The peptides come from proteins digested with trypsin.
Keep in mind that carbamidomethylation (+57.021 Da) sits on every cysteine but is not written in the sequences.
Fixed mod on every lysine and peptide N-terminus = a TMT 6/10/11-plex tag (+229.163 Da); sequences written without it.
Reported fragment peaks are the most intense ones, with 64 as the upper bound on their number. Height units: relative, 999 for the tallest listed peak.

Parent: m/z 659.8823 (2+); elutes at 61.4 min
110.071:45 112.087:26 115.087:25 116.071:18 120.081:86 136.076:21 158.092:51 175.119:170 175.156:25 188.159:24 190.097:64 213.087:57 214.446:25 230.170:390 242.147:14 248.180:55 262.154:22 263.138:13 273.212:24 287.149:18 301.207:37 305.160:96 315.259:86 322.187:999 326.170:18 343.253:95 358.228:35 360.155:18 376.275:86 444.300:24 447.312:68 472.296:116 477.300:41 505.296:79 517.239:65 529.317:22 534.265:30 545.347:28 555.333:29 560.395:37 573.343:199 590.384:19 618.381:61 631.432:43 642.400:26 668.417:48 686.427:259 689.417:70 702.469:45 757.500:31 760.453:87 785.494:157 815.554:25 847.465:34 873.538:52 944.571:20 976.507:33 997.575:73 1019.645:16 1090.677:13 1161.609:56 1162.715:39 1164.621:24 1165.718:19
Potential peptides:
  IETLVPDFR | secure, 99%
Modifications: only the fixed ones
Bond coverage: 7 of 8
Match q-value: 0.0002
Measured neutral mass: 1317.750 Da
Order not fixed by the main ion series: P6-D7
Peak annotations: [(112.09, "R-NH3 immonium"), (120.08, "F immonium"), (158.09, "y_1-NH3+"), (175.12, "y_1+"), (213.09, "internal PD"), (230.17, "whole tag"), (305.16, "y_2-NH3+"), (315.26, "a_1+"), (322.19, "y_2+"), (343.25, "b_1+"), (360.16, "internal PDF"), (444.30, "a_2+"), (472.30, "b_2+"), (517.24, "y_4-NH3+"), (534.27, "y_4+"), (545.35, "a_3+"), (555.33, "b_3-H2O+"), (573.34, "b_3+"), (668.42, "b_4-H2O+"), (686.43, "b_4+"), (757.50, "a_5+"), (785.49, "b_5+"), (847.47, "y_7+"), (976.51, "y_8+"), (997.58, "b_7+")]
Probably mixed in: AGFLAAIAK (2+), giving b_2+ 358.23, y_1+ 376.28, y_2+ 447.31, b_3+ 505.30, y_3+ 560.40, b_4+ 618.38, y_4+ 631.43, b_5+ 689.42, y_5+ 702.47, b_6+ 760.45, y_6+ 815.55, b_7+ 873.54, b_8+ 944.57, y_8+ 1019.65